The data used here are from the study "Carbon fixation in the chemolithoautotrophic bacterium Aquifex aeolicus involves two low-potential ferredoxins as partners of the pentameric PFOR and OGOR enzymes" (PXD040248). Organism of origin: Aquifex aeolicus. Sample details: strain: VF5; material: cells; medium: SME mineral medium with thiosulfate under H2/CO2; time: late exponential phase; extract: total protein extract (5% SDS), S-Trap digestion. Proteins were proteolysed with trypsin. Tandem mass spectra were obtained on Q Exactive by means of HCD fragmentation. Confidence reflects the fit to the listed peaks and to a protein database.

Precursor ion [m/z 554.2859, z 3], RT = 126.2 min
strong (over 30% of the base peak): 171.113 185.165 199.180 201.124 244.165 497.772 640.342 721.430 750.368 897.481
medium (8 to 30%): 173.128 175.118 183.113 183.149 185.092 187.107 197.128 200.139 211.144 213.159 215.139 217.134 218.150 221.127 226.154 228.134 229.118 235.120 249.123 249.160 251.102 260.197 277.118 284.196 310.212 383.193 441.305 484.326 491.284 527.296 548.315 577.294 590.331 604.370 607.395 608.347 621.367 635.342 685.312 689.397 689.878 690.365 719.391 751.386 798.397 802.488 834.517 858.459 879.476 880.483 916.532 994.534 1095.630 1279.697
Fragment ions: y2+ at 244.17; y6+ at 750.37; b7+ at 798.40; b6+ at 685.31; y5+ at 635.34; a2+ at 185.09; y2-H2O+ at 226.15
Candidate: DPTKENLLDYIDPK
Est. probability: 0.85
Other contenders: none found
Modifications: none
Chemical formula: C74H117N17O26
Theoretical neutral mass: 1659.8356 Da
Mass error: +0.2 ppm
Cleavages seen: 5 of 13
Source protein: Thiazole synthase (thiG, O67926)
Taxon: Aquifex aeolicus
Neutral mass: 1659.836 Da
Residues the ladder does not order: D1-N6, Y10-D12, P13-K14